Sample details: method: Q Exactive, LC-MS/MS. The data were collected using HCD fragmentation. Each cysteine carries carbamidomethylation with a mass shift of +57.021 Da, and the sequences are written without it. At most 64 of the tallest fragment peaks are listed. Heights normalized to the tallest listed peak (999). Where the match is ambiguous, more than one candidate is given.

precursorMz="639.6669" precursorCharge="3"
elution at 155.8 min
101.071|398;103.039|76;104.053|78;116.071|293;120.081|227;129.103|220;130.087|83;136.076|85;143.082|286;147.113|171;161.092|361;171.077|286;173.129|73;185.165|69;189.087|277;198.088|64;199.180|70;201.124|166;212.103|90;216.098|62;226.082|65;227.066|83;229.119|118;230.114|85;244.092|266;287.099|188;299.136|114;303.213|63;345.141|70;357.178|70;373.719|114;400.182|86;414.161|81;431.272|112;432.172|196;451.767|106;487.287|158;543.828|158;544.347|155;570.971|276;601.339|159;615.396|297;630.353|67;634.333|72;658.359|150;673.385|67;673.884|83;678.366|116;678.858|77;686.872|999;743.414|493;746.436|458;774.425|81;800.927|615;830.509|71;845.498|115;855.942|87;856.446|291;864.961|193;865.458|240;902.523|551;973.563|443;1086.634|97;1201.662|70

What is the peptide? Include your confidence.
STQDLGNDLAGVMALQRK, 0.99

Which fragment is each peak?
m/z 147.113: y1
m/z 303.213: y2
m/z 431.272: y3
m/z 544.347: y4
m/z 615.396: y5
m/z 746.436: y6
m/z 373.719: y6(2+)
m/z 845.498: y7
m/z 902.523: y8
m/z 451.767: y8(2+)
m/z 973.563: y9
m/z 487.287: y9(2+)
m/z 1086.634: y10
m/z 543.828: y10(2+)
m/z 1201.662: y11
m/z 601.339: y11(2+)
m/z 658.359: y12(2+)
m/z 686.872: y13(2+)
m/z 743.414: y14(2+)
m/z 800.927: y15(2+)
m/z 864.961: y16(2+)
m/z 189.087: b2
m/z 432.172: b4
m/z 129.103: y1-18
m/z 130.087: y1-17
m/z 678.366: y13-17(2+)
m/z 855.942: y16-18(2+)
m/z 856.446: y16-17(2+)
m/z 171.077: b2-18
m/z 299.136: b3-18
m/z 414.161: b4-18
m/z 161.092: a2
m/z 201.124: internal-DL-28
m/z 212.103: internal-TQ-18
m/z 216.098: internal-QD-28
m/z 229.119: internal-DL
m/z 230.114: internal-TQ
m/z 244.092: internal-QD
m/z 287.099: internal-GND
m/z 345.141: internal-TQD
m/z 357.178: internal-QDL
m/z 400.182: internal-DLGN
m/z 101.071: immonium Q
m/z 104.053: immonium M
m/z 865.458: y16(2+)+i